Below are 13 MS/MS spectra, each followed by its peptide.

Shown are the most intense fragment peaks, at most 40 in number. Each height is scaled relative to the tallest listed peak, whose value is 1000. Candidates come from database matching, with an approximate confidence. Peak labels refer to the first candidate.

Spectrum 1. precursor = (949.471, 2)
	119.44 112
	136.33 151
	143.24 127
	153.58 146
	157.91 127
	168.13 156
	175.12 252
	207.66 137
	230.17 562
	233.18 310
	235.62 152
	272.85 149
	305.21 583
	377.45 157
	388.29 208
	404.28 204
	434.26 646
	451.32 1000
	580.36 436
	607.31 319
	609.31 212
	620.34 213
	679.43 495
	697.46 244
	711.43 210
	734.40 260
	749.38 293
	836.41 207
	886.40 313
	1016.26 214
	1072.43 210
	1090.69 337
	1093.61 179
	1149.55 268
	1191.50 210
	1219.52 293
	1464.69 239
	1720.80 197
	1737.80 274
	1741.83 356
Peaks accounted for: 305.21 -> cleaved tag, 434.26 -> b(1), 451.32 -> y(1), 580.36 -> y(2), 620.34 -> b(2), 679.43 -> y(3), 749.38 -> b(3), 836.41 -> b(4), 1072.43 -> b(6), 1149.55 -> y(7), 1219.52 -> b(7), 1464.69 -> y(9)
Sequence: [+304.2071]-EWESSC[+45.9877]FVEK[+304.2071]
Assignment confidence: 0.90
Could also be: none found
Protein match: Proteasome activator complex subunit 4 (Psme4, Q5SSW2)
Position in protein: 1262-1271

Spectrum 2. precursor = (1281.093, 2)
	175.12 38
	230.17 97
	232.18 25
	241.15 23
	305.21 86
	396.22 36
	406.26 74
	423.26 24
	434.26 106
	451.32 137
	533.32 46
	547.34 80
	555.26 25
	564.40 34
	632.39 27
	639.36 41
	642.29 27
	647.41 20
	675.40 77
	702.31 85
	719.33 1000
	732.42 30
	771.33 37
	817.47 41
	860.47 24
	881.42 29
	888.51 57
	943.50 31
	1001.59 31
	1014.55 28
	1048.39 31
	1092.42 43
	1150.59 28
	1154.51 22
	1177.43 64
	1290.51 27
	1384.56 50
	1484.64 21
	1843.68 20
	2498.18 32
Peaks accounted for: 305.21 -> cleaved tag, 406.26 -> a(1), 434.26 -> b(1), 451.32 -> y(1), 547.34 -> b(2), 564.40 -> y(2), 647.41 -> a(3), 675.40 -> b(3), 732.42 -> b(4), 860.47 -> y(4), 881.42 -> b(5), 943.50 -> y(5)-CH4SO, 1014.55 -> y(6)-CH4SO, 1154.51 -> b(8), 1384.56 -> b(10)
Sequence: [+304.2071]-ELQGC[+45.9877]GTDDDVAM[+15.9949]C[+45.9877]FIK[+304.2071]
Assignment confidence: 0.90
Could also be: none found
Protein match: Obscurin (Obscn, A2AAJ9)
Position in protein: 6706-6722

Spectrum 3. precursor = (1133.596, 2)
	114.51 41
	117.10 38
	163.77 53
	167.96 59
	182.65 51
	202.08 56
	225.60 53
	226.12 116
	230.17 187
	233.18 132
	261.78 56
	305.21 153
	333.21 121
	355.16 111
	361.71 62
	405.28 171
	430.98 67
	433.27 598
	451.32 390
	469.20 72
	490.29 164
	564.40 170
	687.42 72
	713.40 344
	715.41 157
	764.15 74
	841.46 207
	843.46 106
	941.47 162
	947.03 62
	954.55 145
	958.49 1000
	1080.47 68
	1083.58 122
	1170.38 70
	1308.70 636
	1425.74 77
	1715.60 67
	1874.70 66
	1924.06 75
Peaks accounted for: 226.12 -> internal PQ, 305.21 -> cleaved tag, 355.16 -> internal PQE, 405.28 -> a(1), 433.27 -> b(1), 451.32 -> y(1), 469.20 -> internal PQQD, 490.29 -> b(2), 564.40 -> y(2), 713.40 -> y(3), 715.41 -> b(4), 841.46 -> y(4), 843.46 -> b(5), 941.47 -> b(6)-NH3, 954.55 -> y(5), 958.49 -> b(6), 1083.58 -> y(6), 1308.70 -> y(8)
Sequence: [+304.2071]-QGPQQDPQELQC[+45.9877]IK[+304.2071]
Assignment confidence: 0.90
Could also be: none found
Protein match: Retinoic acid receptor responder protein 2 (Rarres2, A0A0N4SVV4)
Position in protein: 124-137

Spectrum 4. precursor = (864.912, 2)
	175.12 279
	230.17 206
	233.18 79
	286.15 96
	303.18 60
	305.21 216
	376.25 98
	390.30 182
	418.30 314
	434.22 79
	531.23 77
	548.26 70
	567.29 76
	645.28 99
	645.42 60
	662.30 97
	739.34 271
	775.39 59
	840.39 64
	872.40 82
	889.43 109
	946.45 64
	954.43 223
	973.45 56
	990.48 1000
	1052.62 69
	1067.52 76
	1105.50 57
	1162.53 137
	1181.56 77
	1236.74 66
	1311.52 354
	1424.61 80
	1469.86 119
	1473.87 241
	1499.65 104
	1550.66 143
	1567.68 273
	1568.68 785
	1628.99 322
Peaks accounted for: 175.12 -> y(1), 286.15 -> y(2)-NH3, 303.18 -> y(2), 305.21 -> cleaved tag, 390.30 -> a(1), 418.30 -> b(1), 434.22 -> y(3), 531.23 -> y(4)-NH3, 548.26 -> y(4), 567.29 -> b(2), 645.28 -> y(5)-NH3, 662.30 -> y(5), 739.34 -> b(4), 775.39 -> y(6), 840.39 -> b(5), 872.40 -> y(7)-NH3, 889.43 -> y(7), 954.43 -> b(6), 973.45 -> y(8)-NH3, 990.48 -> y(8), 1067.52 -> b(7), 1105.50 -> y(9), 1162.53 -> y(10), 1181.56 -> b(8), 1311.52 -> y(11)
Sequence: [+304.2071]-LC[+45.9877]GDTNLNNMQR
Assignment confidence: 0.90
Could also be: none found
Protein match: Importin-5 (Ipo5, Q8BKC5)
Position in protein: 265-276

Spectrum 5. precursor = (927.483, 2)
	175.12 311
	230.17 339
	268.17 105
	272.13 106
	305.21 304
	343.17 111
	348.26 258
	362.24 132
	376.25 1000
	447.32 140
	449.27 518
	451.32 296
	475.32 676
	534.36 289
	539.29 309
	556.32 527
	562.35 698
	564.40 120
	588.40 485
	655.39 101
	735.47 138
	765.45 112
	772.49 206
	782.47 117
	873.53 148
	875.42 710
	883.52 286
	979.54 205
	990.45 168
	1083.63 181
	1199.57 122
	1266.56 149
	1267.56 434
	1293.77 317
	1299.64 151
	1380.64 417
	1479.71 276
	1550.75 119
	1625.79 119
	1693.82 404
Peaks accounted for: 175.12 -> y(1), 268.17 -> internal AVP, 272.13 -> y(2)-NH3, 305.21 -> cleaved tag, 343.17 -> y(3)-NH3, 348.26 -> a(1), 376.25 -> b(1), 447.32 -> a(2), 475.32 -> b(2), 539.29 -> y(5)-NH3, 556.32 -> y(5), 588.40 -> b(3), 655.39 -> y(6), 735.47 -> b(4), 875.42 -> y(8), 979.54 -> b(6), 990.45 -> y(9), 1199.57 -> b(8), 1266.56 -> y(11)
Sequence: [+304.2071]-AVIFEDC[+45.9877]AVPVANR
Assignment confidence: 0.90
Could also be: none found
Protein match: Isobutyryl-CoA dehydrogenase, mitochondrial (Acad8, Q9D7B6)
Position in protein: 243-256

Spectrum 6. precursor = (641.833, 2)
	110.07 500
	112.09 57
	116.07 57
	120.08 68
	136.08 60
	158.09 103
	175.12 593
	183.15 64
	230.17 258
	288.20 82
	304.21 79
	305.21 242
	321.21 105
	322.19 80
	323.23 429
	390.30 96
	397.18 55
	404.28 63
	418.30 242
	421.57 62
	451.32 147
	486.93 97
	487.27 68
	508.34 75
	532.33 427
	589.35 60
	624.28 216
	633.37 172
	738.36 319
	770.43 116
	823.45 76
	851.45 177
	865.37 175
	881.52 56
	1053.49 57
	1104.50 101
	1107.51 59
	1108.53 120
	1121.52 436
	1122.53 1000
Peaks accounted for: 112.09 -> imm. R-NH3, 158.09 -> y(1)-NH3, 175.12 -> y(1), 305.21 -> cleaved tag, 390.30 -> a(1), 418.30 -> b(1), 738.36 -> b(5), 823.45 -> a(6), 851.45 -> b(6), 865.37 -> y(8)
Sequence: [+304.2071]-LC[+45.9877]GGGIQER
Assignment confidence: 0.90
Could also be: none found

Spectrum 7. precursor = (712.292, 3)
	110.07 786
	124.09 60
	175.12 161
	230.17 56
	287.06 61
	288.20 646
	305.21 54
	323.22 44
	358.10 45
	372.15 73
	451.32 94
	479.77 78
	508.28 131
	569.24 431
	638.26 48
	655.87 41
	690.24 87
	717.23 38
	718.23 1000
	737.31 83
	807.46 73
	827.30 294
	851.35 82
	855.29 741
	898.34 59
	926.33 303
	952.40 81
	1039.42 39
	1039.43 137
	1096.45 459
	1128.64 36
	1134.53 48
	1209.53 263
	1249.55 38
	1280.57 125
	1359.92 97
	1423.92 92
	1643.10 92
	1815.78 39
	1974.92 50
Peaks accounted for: 110.07 -> imm. H, 175.12 -> y(1), 287.06 -> internal C[+45.9877]H, 288.20 -> y(2), 305.21 -> cleaved tag, 358.10 -> internal C[+45.9877]HA, 569.24 -> b(2), 690.24 -> a(3), 718.23 -> b(3), 737.31 -> y(6), 827.30 -> a(4), 851.35 -> y(7), 855.29 -> b(4), 898.34 -> a(5), 926.33 -> b(5), 952.40 -> y(8), 1039.42 -> b(6), 1039.43 -> y(9), 1209.53 -> y(11), 1280.57 -> y(12)
Sequence: [+304.2071]-C[+45.9877]DC[+45.9877]HALGSTNGQC[+45.9877]DIR
Assignment confidence: 0.90
Could also be: none found
Protein match: Laminin subunit gamma-1 (Lamc1, P02468)
Position in protein: 933-948

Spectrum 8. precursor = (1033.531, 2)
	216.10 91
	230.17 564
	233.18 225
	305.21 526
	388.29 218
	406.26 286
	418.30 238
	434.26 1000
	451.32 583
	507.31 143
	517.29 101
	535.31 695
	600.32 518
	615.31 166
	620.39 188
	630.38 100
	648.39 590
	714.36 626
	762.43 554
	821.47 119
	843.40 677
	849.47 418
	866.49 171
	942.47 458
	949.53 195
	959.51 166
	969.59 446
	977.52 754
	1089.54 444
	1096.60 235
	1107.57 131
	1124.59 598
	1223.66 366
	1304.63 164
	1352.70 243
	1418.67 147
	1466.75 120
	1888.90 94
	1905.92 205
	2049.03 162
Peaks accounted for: 216.10 -> internal SQ, 305.21 -> cleaved tag, 406.26 -> a(1), 434.26 -> b(1), 451.32 -> y(1), 507.31 -> a(2), 517.29 -> b(2)-H2O, 535.31 -> b(2), 600.32 -> y(2), 620.39 -> a(3), 630.38 -> b(3)-H2O, 648.39 -> b(3), 714.36 -> y(3), 762.43 -> b(4), 821.47 -> a(5), 843.40 -> y(4), 849.47 -> b(5), 942.47 -> y(5), 949.53 -> a(6), 959.51 -> b(6)-H2O, 977.52 -> b(6), 1089.54 -> y(6), 1096.60 -> a(7), 1107.57 -> b(7)-NH3, 1124.59 -> b(7), 1223.66 -> b(8), 1304.63 -> y(8), 1352.70 -> b(9), 1418.67 -> y(9), 1466.75 -> b(10)
Sequence: [+304.2071]-ETLNSQFVENC[+45.9877]K[+304.2071]
Assignment confidence: 0.90
Could also be: none found
Protein match: Mitochondrial ubiquitin ligase activator of NFKB 1 (Mul1, Q8VCM5)
Position in protein: 77-88

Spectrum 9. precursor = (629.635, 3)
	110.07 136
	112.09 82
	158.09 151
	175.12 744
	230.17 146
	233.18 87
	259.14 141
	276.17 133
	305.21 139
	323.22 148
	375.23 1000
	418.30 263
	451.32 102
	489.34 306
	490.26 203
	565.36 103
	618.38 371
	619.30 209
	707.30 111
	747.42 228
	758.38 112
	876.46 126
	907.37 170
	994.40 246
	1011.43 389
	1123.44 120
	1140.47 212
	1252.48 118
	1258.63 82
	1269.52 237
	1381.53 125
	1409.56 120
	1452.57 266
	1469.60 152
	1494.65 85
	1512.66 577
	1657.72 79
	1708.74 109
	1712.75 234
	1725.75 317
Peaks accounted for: 112.09 -> imm. R-NH3, 158.09 -> y(1)-NH3, 175.12 -> y(1), 259.14 -> y(2)-NH3, 276.17 -> y(2), 305.21 -> cleaved tag, 375.23 -> y(3), 418.30 -> b(1), 489.34 -> b(2), 490.26 -> y(4), 618.38 -> b(3), 619.30 -> y(5), 747.42 -> b(4), 758.38 -> y(6)-NH3, 876.46 -> b(5), 907.37 -> y(7)-NH3, 994.40 -> y(8)-NH3, 1011.43 -> y(8), 1123.44 -> y(9)-NH3, 1140.47 -> y(9), 1252.48 -> y(10)-NH3, 1269.52 -> y(10), 1381.53 -> y(11)-NH3, 1452.57 -> y(12)-NH3, 1469.60 -> y(12), 1494.65 -> b(10)-H2O, 1512.66 -> b(10)
Sequence: [+304.2071]-LAEEESC[+45.9877]REDVTR
Assignment confidence: 0.90
Could also be: none found
Protein match: Golgi apparatus protein 1 (Glg1, Q61543)
Position in protein: 108-120

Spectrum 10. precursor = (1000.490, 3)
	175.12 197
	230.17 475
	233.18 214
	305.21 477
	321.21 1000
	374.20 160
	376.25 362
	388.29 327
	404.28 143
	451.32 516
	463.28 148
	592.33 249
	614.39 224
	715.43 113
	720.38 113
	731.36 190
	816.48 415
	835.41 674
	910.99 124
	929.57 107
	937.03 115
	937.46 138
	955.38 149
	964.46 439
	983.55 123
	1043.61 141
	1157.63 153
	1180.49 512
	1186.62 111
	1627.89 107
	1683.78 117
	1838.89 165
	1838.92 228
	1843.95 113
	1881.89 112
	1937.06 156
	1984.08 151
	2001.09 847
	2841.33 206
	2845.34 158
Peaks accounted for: 175.12 -> y(1), 305.21 -> cleaved tag, 376.25 -> b(1), 463.28 -> b(2), 592.33 -> b(3), 720.38 -> b(4), 835.41 -> b(5), 955.38 -> y(7), 964.46 -> b(6), 1180.49 -> y(9)
Sequence: [+304.2071]-ASEQDEPTPQK[+304.2071]PQSAFYYC[+45.9877]R
Assignment confidence: 0.90
Could also be: none found
Protein match: Ral GTPase-activating protein subunit alpha-1 (Ralgapa1, Q6GYP7)
Position in protein: 1746-1765

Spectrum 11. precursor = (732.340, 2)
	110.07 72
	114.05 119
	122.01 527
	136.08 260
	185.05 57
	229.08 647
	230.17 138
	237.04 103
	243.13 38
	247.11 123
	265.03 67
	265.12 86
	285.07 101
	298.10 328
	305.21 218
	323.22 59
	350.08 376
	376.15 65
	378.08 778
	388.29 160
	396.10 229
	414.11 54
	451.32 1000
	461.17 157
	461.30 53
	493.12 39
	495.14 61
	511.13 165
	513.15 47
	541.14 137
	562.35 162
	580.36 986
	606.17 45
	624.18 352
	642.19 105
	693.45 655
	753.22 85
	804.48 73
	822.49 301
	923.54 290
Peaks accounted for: 114.05 -> b(1), 136.08 -> imm. Y, 229.08 -> b(2), 237.04 -> internal DC[+45.9877]-CO, 243.13 -> internal EL, 247.11 -> internal YT-H2O, 265.03 -> internal DC[+45.9877], 265.12 -> internal YT, 305.21 -> cleaved tag, 350.08 -> a(3), 378.08 -> b(3), 396.10 -> internal C[+45.9877]YT-H2O, 414.11 -> internal C[+45.9877]YT, 451.32 -> y(1), 513.15 -> a(4), 541.14 -> b(4), 562.35 -> y(2)-H2O, 580.36 -> y(2), 624.18 -> b(5)-H2O, 642.19 -> b(5), 693.45 -> y(3), 753.22 -> b(6)-H2O, 804.48 -> y(4)-H2O, 822.49 -> y(4), 923.54 -> y(5)
Sequence: [+42.0106]-ADC[+45.9877]YTELEK[+304.2071]
Assignment confidence: 0.90
Could also be: none found
Protein match: Protein S100-A16 (S100a16, Q9D708)
Position in protein: 2-10

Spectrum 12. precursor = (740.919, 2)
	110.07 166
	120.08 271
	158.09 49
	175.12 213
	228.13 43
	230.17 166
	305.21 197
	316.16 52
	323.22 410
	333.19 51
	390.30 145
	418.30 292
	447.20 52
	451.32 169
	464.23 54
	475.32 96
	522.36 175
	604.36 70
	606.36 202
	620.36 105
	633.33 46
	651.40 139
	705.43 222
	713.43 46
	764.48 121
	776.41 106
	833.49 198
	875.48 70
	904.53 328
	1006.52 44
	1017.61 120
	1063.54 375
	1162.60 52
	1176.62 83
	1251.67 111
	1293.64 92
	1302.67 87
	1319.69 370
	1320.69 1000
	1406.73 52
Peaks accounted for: 158.09 -> y(1)-NH3, 175.12 -> y(1), 228.13 -> internal VQ, 305.21 -> cleaved tag, 316.16 -> y(3)-NH3, 333.19 -> y(3), 390.30 -> a(1), 418.30 -> b(1), 447.20 -> y(4)-NH3, 464.23 -> y(4), 475.32 -> b(2), 606.36 -> b(3), 705.43 -> b(4), 776.41 -> y(7), 833.49 -> b(5), 875.48 -> y(8), 904.53 -> b(6), 1006.52 -> y(9), 1017.61 -> b(7), 1063.54 -> y(10)
Sequence: (tmtpro)-LGMVQAIMSAR
Assignment confidence: 0.99
Could also be: none found
Mods: a TMTpro tag on the N-terminus
Cleavages seen: 9 of 10
Protein match: Laminin subunit beta-2 (Lamb2, Q61292)
Position in protein: 1239-1249
Residues whose order the peaks leave open: S9-A10

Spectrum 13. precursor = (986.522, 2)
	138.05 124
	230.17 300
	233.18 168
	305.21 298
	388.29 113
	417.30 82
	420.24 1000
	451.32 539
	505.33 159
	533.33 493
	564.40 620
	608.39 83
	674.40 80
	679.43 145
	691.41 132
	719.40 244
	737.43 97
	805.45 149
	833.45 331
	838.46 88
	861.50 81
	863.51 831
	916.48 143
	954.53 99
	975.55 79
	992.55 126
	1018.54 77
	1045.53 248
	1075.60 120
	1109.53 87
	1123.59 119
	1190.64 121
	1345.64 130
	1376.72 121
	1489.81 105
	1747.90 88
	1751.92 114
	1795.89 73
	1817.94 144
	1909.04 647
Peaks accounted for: 305.21 -> cleaved tag, 420.24 -> b(1), 451.32 -> y(1), 505.33 -> a(2), 533.33 -> b(2), 564.40 -> y(2), 679.43 -> y(3), 691.41 -> a(3), 719.40 -> b(3), 805.45 -> a(4), 833.45 -> b(4), 863.51 -> y(5), 916.48 -> b(5)-CH4SO, 954.53 -> precursor-CH4SO(2+), 992.55 -> y(6), 1045.53 -> b(6)-CH4SO, 1075.60 -> y(7)-CH4SO, 1109.53 -> b(6)
Sequence: (tmtpro)-DIWNM(ox)EPSDLK(tmtpro)
Assignment confidence: 0.99
Could also be: none found
Mods: a TMTpro tag on the N-terminus, oxidation on M5 and a TMTpro tag on K11
Cleavages seen: 9 of 10
Protein match: Glycogen phosphorylase, liver form (Pygl, Q9ET01)
Position in protein: 824-834
Residues whose order the peaks leave open: P7-S8

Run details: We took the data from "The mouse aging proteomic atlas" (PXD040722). In terms of species, the sample is from Mus musculus. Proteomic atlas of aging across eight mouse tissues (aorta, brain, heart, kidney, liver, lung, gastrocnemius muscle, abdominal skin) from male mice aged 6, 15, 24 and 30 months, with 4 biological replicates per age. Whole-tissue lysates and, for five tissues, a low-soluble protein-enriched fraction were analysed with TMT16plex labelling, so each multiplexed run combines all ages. The proteins underwent trypsin digestion. Instrument used: Orbitrap Fusion Lumos.